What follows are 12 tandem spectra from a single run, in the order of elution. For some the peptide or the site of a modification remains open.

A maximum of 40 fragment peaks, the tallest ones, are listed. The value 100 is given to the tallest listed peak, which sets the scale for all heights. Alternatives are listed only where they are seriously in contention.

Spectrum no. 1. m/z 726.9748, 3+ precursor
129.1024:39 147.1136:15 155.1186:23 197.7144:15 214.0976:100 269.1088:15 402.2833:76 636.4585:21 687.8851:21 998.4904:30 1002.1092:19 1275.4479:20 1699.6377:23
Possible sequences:
#1 KGNVAGDTEDEDSAS[Phospho]TSSSLK with an M+1 precursor [0.10]
#2 KGNVAGDTEDEDS[Phospho]ASTSSSLK with an M+1 precursor [0.10]
#3 KGNVAGDTEDEDSASTS[Phospho]SSLK with an M+1 precursor [0.10]
#4 KGNVAGDTEDEDSASTSS[Phospho]SLK with an M+1 precursor [0.10]
#5 other [0.60]
The site of the modification is ambiguous.
Interpreted peaks (top candidate): 147.1136 (y1); 129.1024 (y1-H2O)

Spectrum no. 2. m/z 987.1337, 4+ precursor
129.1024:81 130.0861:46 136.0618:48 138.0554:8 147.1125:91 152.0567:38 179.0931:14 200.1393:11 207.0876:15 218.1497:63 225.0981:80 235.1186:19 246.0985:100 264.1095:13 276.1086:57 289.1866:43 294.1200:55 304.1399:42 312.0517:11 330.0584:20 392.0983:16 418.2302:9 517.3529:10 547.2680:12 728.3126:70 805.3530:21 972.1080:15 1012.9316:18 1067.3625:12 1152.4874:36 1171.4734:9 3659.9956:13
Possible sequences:
#1 HSS[Phospho]PHQS[Phospho]EDEEEPRDGPLGEDSERYDEEEEAAK with an M+2 precursor [0.85]
#2 other [0.15]
Share of listed intensity explained: 59%
Cleavages seen: 9 of 32
Interpreted peaks: 147.1125 (y1); 218.1497 (y2); 289.1866 (y3); 418.2302 (y4); 547.2680 (y5); 805.3530 (y7); 728.3126 (y12 2+); 225.0981 (b2); 392.0983 (b3); 129.1024 (y1-H2O); 130.0861 (y1-NH3); 200.1393 (y2-H2O); 207.0876 (b2-H2O); 294.1200 (b3-H3PO4); 1067.3625 (b9-H3PO4); 235.1186 (int(PH))

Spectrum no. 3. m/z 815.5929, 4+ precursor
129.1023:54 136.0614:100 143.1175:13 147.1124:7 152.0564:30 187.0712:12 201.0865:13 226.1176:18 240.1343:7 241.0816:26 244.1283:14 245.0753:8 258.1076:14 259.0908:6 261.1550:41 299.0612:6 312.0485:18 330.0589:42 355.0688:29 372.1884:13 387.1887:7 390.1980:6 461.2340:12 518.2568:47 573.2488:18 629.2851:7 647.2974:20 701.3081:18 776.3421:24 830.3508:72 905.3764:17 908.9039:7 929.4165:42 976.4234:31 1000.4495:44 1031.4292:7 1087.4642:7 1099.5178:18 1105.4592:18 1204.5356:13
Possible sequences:
#1 KEEGEQEVAVDEGS[Phospho]DENKVEAEEEGAENK with an M+2 precursor [0.98]
Share of listed intensity explained: 71%
Cleavages seen: 18 of 28
Interpreted peaks: 147.1124 (y1); 261.1550 (y2); 390.1980 (y3); 461.2340 (y4); 518.2568 (y5); 647.2974 (y6); 776.3421 (y7); 905.3764 (y8); 976.4234 (y9); 1105.4592 (y10); 1204.5356 (y11); 387.1887 (b3); 573.2488 (b5); 701.3081 (b6); 830.3508 (b7); 929.4165 (b8); 1000.4495 (b9); 1099.5178 (b10); 129.1023 (y1-H2O); 244.1283 (y2-NH3); 372.1884 (y3-H2O); 629.2851 (y6-H2O); 1087.4642 (y10-H2O); 908.9039 (y17-H3PO4 2+); 240.1343 (b2-H2O); 187.0712 (int(EG)); 201.0865 (int(EA)); 241.0816 (int(EE-H2O)); 245.0753 (int(DE)); 258.1076 (int(EQ)); 259.0908 (int(EE))

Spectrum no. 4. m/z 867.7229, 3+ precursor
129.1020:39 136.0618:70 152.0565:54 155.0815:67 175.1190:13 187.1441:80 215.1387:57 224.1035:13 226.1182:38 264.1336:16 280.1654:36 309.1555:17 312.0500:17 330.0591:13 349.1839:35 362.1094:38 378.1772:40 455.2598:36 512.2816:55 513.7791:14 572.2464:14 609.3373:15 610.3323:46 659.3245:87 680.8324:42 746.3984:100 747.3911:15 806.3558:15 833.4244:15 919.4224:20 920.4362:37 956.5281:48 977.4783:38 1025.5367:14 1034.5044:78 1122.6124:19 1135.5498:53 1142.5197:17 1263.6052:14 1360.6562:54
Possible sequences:
#1 S[Phospho]PGPGPGPGAGAGAEPGATGGSSHFISSR with an M+1 precursor [0.90]
Share of listed intensity explained: 39%
Cleavages seen: 10 of 28
Interpreted peaks: 175.1190 (y1); 349.1839 (y3); 609.3373 (y5); 746.3984 (y6); 833.4244 (y7); 977.4783 (y9); 1034.5044 (y10); 1135.5498 (y11); 1263.6052 (y13); 1360.6562 (y14); 680.8324 (y14 2+); 224.1035 (b3-H3PO4); 378.1772 (b5-H3PO4); 1142.5197 (b15-H3PO4); 226.1182 (int(PGA)); 309.1555 (int(PGPG))

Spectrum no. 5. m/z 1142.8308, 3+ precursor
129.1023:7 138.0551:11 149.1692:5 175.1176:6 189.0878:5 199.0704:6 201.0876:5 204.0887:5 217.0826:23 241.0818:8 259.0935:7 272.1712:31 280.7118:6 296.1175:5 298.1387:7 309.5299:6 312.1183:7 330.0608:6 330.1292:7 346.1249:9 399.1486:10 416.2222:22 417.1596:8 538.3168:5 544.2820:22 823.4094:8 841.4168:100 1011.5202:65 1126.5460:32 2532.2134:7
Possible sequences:
#1 VS[Phospho]EEAESQQWDTSKGDQVSQN[Deamidated]GLPAEQGSPR with an M+1 precursor [0.90]
Share of listed intensity explained: 82%
Cleavages seen: 7 of 30
Interpreted peaks: 175.1176 (y1); 272.1712 (y2); 416.2222 (y4); 544.2820 (y5); 841.4168 (y8); 1011.5202 (y10); 1126.5460 (y11); 823.4094 (y8-H2O); 298.1387 (b3-H3PO4); 189.0878 (int(TS)); 199.0704 (int(ES-H2O)); 201.0876 (int(EA)); 217.0826 (int(ES)); 241.0818 (int(EE-H2O)); 259.0935 (int(EE)); 312.1183 (int(EEA-H2O)); 330.1292 (int(EEA)); 417.1596 (int(EAES))

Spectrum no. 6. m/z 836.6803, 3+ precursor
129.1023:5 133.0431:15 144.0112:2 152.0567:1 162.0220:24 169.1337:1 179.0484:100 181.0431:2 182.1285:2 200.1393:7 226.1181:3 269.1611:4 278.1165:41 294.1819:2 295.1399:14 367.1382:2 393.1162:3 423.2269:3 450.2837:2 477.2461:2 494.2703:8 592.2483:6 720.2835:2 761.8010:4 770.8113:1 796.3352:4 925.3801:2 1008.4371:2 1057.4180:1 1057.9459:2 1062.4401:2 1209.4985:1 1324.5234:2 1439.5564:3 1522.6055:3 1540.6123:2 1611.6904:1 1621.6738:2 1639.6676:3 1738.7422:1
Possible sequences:
#1 AKS[Phospho]PQPPVEEEDEHFDDTVVC[Carbamidomethyl] [0.90]
Share of listed intensity explained: 69%
Cleavages seen: 5 of 20
Interpreted peaks: 179.0484 (y1); 278.1165 (y2); 200.1393 (b2); 367.1382 (b3); 592.2483 (b5); 1062.4401 (y18-H2O 2+); 182.1285 (b2-H2O); 269.1611 (b3-H3PO4); 494.2703 (b5-H3PO4); 1057.4180 (b18-H2O 2+); 226.1181 (int(PQ)); 294.1819 (int(PPV)); 393.1162 (int(S[Phospho]PQ)); 423.2269 (int(PPVE)); 133.0431 (imm C(cam))

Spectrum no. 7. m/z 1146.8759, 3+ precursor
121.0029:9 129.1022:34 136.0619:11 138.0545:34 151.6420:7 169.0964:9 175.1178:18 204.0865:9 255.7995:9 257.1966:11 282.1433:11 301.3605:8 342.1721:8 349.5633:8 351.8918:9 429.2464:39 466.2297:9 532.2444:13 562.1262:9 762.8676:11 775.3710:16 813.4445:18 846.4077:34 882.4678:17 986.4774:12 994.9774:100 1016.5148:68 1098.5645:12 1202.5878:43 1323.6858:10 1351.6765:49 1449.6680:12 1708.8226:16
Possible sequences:
#1 KKGDGVLDS[Phospho]PDSGLPPSPSPSHWGLAATAGGGGER with an M+1 precursor [0.80]
#2 KKGDGVLDSPDS[Phospho]GLPPSPSPSHWGLAATAGGGGER with an M+1 precursor [0.10]
The site of the modification is ambiguous.
Interpreted peaks (top candidate): 175.1178 (y1); 532.2444 (y6); 775.3710 (y9); 846.4077 (y10); 1016.5148 (y12); 1202.5878 (y13); 994.9774 (y21 2+); 257.1966 (b2); 129.1022 (b2 2+); 429.2464 (b4); 813.4445 (b8); 1449.6680 (b14); 986.4774 (y21-NH3 2+); 882.4678 (b9-H3PO4); 1351.6765 (b14-H3PO4); 282.1433 (int(PPS)); 466.2297 (int(PPSPS))

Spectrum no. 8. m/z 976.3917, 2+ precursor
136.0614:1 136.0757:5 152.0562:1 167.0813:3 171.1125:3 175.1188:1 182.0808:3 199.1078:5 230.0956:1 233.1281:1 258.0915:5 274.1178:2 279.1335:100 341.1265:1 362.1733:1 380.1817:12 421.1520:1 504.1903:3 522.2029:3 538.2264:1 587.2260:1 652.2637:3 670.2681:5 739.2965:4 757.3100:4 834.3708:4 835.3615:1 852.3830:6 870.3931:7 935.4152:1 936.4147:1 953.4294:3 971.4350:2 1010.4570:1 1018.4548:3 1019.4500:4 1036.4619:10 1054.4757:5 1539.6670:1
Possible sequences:
#1 ETTSHNSLTT[Phospho]PC[Carbamidomethyl]YTPY [0.95]
Share of listed intensity explained: 79%
Cleavages seen: 6 of 15
Interpreted peaks: 182.0808 (y1); 279.1335 (y2); 380.1817 (y3); 757.3100 (b7); 870.3931 (b8); 971.4350 (b9); 362.1733 (y3-H2O); 538.2264 (b5-H2O); 652.2637 (b6-H2O); 739.2965 (b7-H2O); 852.3830 (b8-H2O); 953.4294 (b9-H2O); 1054.4757 (b10-H3PO4); 171.1125 (int(TP-CO)); 199.1078 (int(TP)); 230.0956 (int(PC[Carbamidomethyl]-CO)); 258.0915 (int(PC[Carbamidomethyl])); 421.1520 (int(PC[Carbamidomethyl]Y)); 522.2029 (int(PC[Carbamidomethyl]YT)); 136.0757 (imm Y)

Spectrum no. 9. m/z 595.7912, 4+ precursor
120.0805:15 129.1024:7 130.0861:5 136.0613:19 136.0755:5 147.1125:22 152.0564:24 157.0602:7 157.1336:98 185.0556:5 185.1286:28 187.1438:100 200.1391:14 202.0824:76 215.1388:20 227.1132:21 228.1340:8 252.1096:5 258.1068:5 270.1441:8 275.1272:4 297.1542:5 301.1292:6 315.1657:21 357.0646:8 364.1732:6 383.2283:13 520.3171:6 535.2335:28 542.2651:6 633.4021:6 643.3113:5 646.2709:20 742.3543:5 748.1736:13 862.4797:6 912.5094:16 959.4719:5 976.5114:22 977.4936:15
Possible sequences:
#1 IIT[Phospho]HPNFNGNTLDNDIM[Oxidation]LIK with an M+1 precursor [0.65]
#2 IITHPNFNGNT[Phospho]LDNDIM[Oxidation]LIK with an M+1 precursor [0.25]
The site of the modification is ambiguous.
Interpreted peaks (top candidate): 147.1125 (y1); 187.1438 (y3 2+); 520.3171 (y4); 633.4021 (y5); 862.4797 (y7); 977.4936 (y8); 129.1024 (y1-H2O); 130.0861 (y1-NH3); 959.4719 (y8-H2O); 976.5114 (b9-H3PO4); 120.0805 (imm F)

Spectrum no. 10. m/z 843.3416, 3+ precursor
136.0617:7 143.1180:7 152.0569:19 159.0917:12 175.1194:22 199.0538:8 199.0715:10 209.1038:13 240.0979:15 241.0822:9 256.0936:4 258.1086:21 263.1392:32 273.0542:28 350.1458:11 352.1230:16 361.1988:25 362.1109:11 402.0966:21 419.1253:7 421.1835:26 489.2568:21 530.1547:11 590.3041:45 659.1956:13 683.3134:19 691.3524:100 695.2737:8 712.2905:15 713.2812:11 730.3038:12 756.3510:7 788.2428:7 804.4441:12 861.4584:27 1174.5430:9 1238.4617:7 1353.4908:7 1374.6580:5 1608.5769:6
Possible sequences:
#1 C[Carbamidomethyl]EEQEELHAEDS[Phospho]EGLTTQWR with an M+1 precursor [0.99]
Share of listed intensity explained: 57%
Cleavages seen: 8 of 19
Interpreted peaks: 175.1194 (y1); 361.1988 (y2); 489.2568 (y3); 590.3041 (y4); 691.3524 (y5); 804.4441 (y6); 861.4584 (y7); 419.1253 (b3); 1174.5430 (y10-H3PO4); 756.3510 (y13-H3PO4 2+); 530.1547 (b4-NH3); 659.1956 (b5-NH3); 788.2428 (b6-NH3); 1238.4617 (b10-NH3); 1353.4908 (b11-NH3); 209.1038 (int(HA)); 240.0979 (int(EQ-H2O)); 258.1086 (int(EQ)); 159.0917 (imm W)

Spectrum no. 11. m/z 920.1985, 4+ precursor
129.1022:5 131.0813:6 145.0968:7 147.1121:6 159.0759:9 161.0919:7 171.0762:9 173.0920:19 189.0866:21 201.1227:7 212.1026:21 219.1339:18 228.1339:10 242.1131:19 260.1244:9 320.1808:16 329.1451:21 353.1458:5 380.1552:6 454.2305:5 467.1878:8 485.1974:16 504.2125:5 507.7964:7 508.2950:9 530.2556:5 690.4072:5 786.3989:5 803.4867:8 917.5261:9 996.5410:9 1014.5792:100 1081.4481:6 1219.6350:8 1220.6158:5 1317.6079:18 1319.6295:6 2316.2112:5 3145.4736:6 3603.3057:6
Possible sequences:
#1 TASPS[Phospho]PLRPDAPVEKS[Phospho]PEESTVQVPNLESLTLK with an M+1 precursor [0.30]
#2 TASPS[Phospho]PLRPDAPVEKSPEES[Phospho]TVQVPNLESLTLK with an M+1 precursor [0.10]
#3 TASPSPLRPDAPVEKS[Phospho]PEES[Phospho]TVQVPNLESLTLK with an M+1 precursor [0.05]
#4 other [0.55]
The site of the modification is ambiguous.
Interpreted peaks (top candidate): 147.1121 (y1); 690.4072 (y6); 803.4867 (y7); 917.5261 (y8); 1014.5792 (y9); 507.7964 (y9 2+); 173.0920 (b2); 260.1244 (b3); 129.1022 (y1-H2O); 242.1131 (b3-H2O); 145.0968 (a2); 131.0813 (int(AS-CO)); 159.0759 (int(AS)); 161.0919 (int(ST-CO)); 171.0762 (int(ST-H2O)); 189.0866 (int(ST)); 201.1227 (int(TV)); 212.1026 (int(PN)); 228.1339 (int(VQ)); 454.2305 (int(PNLE)); 508.2950 (y9 2+ isotope)

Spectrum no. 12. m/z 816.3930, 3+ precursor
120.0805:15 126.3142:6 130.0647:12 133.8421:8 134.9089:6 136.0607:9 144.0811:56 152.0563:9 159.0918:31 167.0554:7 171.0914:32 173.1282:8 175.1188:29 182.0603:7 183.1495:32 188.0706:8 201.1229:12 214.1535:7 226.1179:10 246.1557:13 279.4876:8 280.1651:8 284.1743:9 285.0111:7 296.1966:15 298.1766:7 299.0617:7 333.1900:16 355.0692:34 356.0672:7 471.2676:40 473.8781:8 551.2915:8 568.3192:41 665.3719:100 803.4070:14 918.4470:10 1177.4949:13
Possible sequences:
#1 LSLSPISLAESWENSS[Phospho]PPPQAR with an M+1 precursor [0.65]
#2 LSLSPISLAESWENS[Phospho]SPPPQAR with an M+1 precursor [0.15]
#3 LSLS[Phospho]PISLAESWENSSPPPQAR with an M+1 precursor [0.05]
#4 other [0.15]
The site of the modification is ambiguous.
Interpreted peaks (top candidate): 175.1188 (y1); 246.1557 (y2); 471.2676 (y4); 568.3192 (y5); 665.3719 (y6); 333.1900 (y6 2+); 201.1229 (b2); 551.2915 (y5-NH3); 296.1966 (b3-H2O); 173.1282 (a2); 226.1179 (int(PQ)); 280.1651 (int(LSP-H2O)); 298.1766 (int(LSP)); 159.0918 (imm W)

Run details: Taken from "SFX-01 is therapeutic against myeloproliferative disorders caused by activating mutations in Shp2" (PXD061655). The sample is from Mus musculus. CD11b+ bone marrow cells lysed in 8 M urea with phosphatase inhibitors; 110 µg protein trypsin-digested; desalting and TiO2 phosphopeptide enrichment on AssayMAP Bravo; nanoLC (60 min gradient) on Q Exactive Plus, data-dependent top15. Sample details: material: CD11b+ myeloid bone marrow cells; genotype: Ptpn11 D61G heterozygous; time: 2 h; medium: serum-free medium; extract: TiO2-enriched phosphopeptides. The peptides result from digestion with trypsin.